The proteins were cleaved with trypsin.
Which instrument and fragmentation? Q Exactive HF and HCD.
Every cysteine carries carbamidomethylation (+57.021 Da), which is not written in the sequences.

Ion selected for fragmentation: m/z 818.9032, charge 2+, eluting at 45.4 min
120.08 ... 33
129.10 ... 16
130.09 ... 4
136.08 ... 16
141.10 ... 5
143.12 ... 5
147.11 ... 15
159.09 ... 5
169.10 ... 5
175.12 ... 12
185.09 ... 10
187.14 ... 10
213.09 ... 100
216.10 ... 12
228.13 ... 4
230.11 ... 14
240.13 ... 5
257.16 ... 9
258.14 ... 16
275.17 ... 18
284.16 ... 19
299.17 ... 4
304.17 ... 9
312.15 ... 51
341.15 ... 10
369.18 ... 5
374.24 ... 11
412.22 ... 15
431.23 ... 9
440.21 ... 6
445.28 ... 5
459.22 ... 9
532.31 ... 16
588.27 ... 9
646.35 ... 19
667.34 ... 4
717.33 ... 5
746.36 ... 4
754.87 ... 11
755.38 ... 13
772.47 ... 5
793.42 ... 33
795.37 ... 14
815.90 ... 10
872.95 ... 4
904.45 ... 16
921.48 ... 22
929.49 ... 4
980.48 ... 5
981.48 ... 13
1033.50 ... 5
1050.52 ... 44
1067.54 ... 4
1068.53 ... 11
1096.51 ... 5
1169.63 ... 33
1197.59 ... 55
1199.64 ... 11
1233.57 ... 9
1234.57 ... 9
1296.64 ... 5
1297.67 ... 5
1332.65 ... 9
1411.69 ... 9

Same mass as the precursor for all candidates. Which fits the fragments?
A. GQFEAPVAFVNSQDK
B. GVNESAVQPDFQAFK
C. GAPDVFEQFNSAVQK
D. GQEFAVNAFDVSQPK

C - GAPDVFEQFNSAVQK. Match counts for b and y ions: 1 for A, 3 for B, 14 for C and 1 for D.

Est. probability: 99%
Explained peaks: 120.08 [F immonium]; 129.10 [y1-H2O]; 130.09 [y1-NH3]; 141.10 [int(AP-CO)]; 147.11 [y1]; 169.10 [int(AP)]; 185.09 [int(PD-CO)]; 213.09 [int(PD)]; 228.13 [int(VQ)]; 257.16 [y2-H2O]; 258.14 [y2-NH3]; 275.17 [y2]; 299.17 [int(AVQ)]; 312.15 [int(PDV)]; 341.15 [b4]; 374.24 [y3]; 412.22 [a5]; 440.21 [b5]; 445.28 [y4]; 459.22 [int(PDVF)]; 532.31 [y5]; 646.35 [y6]; 746.36 [y13-NH3 2+]; 754.87 [y13 2+]; 755.38 [y13 2+ 13C]; 793.42 [y7]; 904.45 [y8-NH3]; 921.48 [y8]; 1033.50 [y9-NH3]; 1050.52 [y9]; 1197.59 [y10]; 1411.69 [y12]